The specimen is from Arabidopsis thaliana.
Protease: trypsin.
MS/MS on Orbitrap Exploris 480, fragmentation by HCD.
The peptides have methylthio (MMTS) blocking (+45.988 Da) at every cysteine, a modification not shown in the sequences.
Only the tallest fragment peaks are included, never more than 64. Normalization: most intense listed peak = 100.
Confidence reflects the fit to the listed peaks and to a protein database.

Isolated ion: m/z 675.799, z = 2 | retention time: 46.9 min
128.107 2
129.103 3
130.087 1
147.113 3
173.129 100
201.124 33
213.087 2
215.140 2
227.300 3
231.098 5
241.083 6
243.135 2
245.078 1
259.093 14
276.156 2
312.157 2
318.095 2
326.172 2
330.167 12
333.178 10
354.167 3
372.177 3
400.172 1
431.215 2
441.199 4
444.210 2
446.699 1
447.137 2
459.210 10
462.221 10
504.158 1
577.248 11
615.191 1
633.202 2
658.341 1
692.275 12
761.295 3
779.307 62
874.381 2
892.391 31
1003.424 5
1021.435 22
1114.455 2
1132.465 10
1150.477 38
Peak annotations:
147.113 → y1
276.156 → y2
333.178 → y3
462.221 → y4
577.248 → y5
692.275 → y6
779.307 → y7
892.391 → y8
446.699 → y8²⁺
1021.435 → y9
1150.477 → y10
201.124 → b2
330.167 → b3
459.210 → b4
129.103 → y1-H2O
130.087 → y1-NH3
444.210 → y4-H2O
761.295 → y7-H2O
874.381 → y8-H2O
1003.424 → y9-H2O
1132.465 → y10-H2O
312.157 → b3-H2O
441.199 → b4-H2O
173.129 → a2
431.215 → a4
215.140 → IE-CO internal
231.098 → EE-CO internal
241.083 → EE-H2O internal
243.135 → IE internal
245.078 → DE internal
259.093 → EE internal
318.095 → SDD internal
354.167 → IEE-H2O internal
372.177 → IEE internal
447.137 → SDDE internal
Peptide call: SIEEISDDEGEK
Confidence: 99%
Other contenders: nothing close
Modifications: none | Formula: C54H87N13O27 | Calculated monoisotopic mass: 1349.5834 Da | Explained intensity: 96% | Backbone bonds with an ion: 10 of 11 | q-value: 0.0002